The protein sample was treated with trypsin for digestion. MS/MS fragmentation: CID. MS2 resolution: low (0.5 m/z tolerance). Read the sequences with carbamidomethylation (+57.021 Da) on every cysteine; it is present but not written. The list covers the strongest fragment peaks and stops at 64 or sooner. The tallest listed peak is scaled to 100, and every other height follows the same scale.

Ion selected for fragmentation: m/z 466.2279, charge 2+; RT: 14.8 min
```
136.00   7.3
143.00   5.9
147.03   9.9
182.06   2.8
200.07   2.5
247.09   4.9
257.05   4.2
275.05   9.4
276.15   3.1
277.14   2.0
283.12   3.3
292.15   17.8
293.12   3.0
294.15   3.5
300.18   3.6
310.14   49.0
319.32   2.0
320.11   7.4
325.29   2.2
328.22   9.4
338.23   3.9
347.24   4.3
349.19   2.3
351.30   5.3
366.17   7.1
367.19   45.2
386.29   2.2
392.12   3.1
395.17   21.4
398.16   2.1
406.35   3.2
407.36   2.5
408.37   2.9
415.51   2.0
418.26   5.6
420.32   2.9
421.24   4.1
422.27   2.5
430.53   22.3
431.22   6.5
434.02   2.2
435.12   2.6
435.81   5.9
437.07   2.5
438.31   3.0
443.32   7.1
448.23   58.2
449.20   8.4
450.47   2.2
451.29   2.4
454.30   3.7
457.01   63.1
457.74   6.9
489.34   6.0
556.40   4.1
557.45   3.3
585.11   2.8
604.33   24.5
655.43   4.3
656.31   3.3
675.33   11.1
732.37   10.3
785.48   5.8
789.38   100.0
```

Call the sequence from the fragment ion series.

The precursor m/z of 466.2279 at charge 2+ translates to a neutral mass of 930.441 Da.

The y series goes from the C-terminus, and its starting value is water plus a proton (19.018):
y1 147.03: +128.01 = K/Q
y2 276.15: +129.12 = E
y3 347.24: +71.09 = A
y4 418.26: +71.02 = A
y5 489.34: +71.08 = A
y6 604.33: +114.99 = D
y7 675.33: +71.00 = A
y8 732.37: +57.04 = G
y9 789.38: +57.01 = G
Spacing between the final y ion and MH+: 142.07 = perhaps A + A

From a start of one proton (1.007), the b ions read from the N-terminal end:
b(n) 200.07: +199.06 = a gap that fits A + K/Q (order open)
b(n) 257.05: +56.98 = G
b(n) 328.22: +71.17 = A
b(n) 443.32: +115.10 = D
b(n) 785.48: +342.16 = a gap that fits R + W (order open)
Going from the last b ion to the whole peptide (MH+ minus water): 127.96 = K/Q

That gives (142.07 Da)GGADAAAE(K/Q); these steps do not settle the rest.

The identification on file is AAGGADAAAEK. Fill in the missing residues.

Gap 142.07 -> AA (142.074)
Whole peptide: calculated 930.441 Da, measured 930.441.

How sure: very strong
Peak assignments:
* 147.03 = y1
* 182.06 = b3-H2O
* 200.07 = b3
* 257.05 = b4
* 276.15 = y2
* 310.14 = b5-H2O
* 328.22 = b5
* 347.24 = y3
* 395.17 = y9 2+
* 418.26 = y4
* 443.32 = b6
* 457.01 = parent-H2O 2+
* 489.34 = y5
* 604.33 = y6
* 675.33 = y7
* 732.37 = y8
* 785.48 = b10
* 789.38 = y9